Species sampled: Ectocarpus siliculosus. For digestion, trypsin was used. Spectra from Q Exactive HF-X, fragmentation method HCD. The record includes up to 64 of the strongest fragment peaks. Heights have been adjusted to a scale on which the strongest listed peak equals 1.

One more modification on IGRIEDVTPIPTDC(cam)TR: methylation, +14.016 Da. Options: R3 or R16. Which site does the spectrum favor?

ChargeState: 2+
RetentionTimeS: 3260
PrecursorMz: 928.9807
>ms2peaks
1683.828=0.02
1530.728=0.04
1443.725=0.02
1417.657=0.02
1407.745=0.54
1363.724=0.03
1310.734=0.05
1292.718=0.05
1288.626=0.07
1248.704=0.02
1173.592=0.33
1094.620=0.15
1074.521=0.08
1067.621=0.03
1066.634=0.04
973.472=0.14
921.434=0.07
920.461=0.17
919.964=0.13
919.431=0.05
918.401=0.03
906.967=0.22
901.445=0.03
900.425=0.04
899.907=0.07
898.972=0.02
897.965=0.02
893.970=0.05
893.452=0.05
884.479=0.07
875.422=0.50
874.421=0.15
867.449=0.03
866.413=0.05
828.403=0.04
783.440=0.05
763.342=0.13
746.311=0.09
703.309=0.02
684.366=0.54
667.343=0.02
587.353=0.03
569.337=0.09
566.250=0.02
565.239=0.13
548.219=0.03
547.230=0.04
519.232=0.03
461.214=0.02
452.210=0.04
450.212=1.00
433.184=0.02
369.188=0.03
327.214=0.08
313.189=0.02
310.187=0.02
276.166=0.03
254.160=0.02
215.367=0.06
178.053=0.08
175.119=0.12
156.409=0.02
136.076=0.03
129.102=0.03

Result: site R16, IGRIEDVTPIPTDC(cam)TR(me). It is R16, and not R3, that fits y3 at 450.212, b6 at 684.366 and b13 at 1407.745.

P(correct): 0.99
Matched peaks: 450.212 = y3, 565.239 = y4, 763.342 = y6, 973.472 = y8, 1074.521 = y9, 1173.592 = y10, 1288.626 = y11, 1417.657 = y12, 1530.728 = y13, 327.214 = b3, 569.337 = b5, 684.366 = b6, 783.440 = b7, 884.479 = b8, 1094.620 = b10, 1292.718 = b12, 1407.745 = b13, 433.184 = y3-NH3, 547.230 = y4-H2O, 548.219 = y4-NH3, 746.311 = y6-NH3, 310.187 = b3-NH3, 667.343 = b6-NH3, 867.449 = b8-NH3, 919.964 = precursor-H2O++, 920.461 = precursor-NH3++